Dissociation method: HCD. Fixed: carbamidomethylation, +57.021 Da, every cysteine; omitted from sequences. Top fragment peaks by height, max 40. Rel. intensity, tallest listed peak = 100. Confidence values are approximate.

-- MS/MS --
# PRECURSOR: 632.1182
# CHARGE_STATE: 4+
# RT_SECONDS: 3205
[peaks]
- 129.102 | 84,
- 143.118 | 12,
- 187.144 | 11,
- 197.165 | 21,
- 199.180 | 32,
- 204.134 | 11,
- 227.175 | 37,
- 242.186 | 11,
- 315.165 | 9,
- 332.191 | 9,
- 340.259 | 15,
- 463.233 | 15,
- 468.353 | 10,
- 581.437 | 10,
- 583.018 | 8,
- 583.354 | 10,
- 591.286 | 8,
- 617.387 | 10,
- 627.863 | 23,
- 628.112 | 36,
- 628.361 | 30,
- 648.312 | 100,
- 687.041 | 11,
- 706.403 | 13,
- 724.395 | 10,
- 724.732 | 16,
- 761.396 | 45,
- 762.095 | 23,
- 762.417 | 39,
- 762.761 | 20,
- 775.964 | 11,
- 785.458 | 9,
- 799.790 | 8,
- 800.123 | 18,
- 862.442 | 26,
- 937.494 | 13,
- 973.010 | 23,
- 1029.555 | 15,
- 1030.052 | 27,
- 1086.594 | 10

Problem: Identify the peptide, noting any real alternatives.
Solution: {"KLLLLAGVDRLDKDLTIGQMQGK": "99%"}

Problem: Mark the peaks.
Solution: y6 648.312; y1-H2O 129.102; y7 761.396; int(LL) 227.175; precursor-NH3++++ iso1 628.112; int(LL-CO) 199.180; precursor-NH3++++ iso2 628.361; y19++ iso1 1030.052; y8 862.442; y21+++ 762.095; y18++ 973.010; precursor-NH3++++ 627.863; y22+++ iso1 800.123; y20+++ iso1 724.732; y19++ 1029.555; int(LLL) 340.259; y4 463.233; y17++ 937.494; b2 242.186; b14++ 775.964; y2 204.134; b4 468.353; y20+++ 724.395; b5 581.437; y3 332.191; y3-NH3 315.165; y22+++ 799.790; y5 591.286

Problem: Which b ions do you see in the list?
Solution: b2, b4, b5 and b14.

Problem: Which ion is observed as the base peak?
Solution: The ion at m/z 648.312 is y6, corresponding to the last 6 residues (GQMQGK), charge 1+.

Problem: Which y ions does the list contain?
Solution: y2, y3, y4, y5, y6, y7, y8, y17, y18, y19, y20, y21 and y22.

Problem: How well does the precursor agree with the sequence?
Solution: The error is +1.0 ppm relative to the theoretical m/z of 632.1175.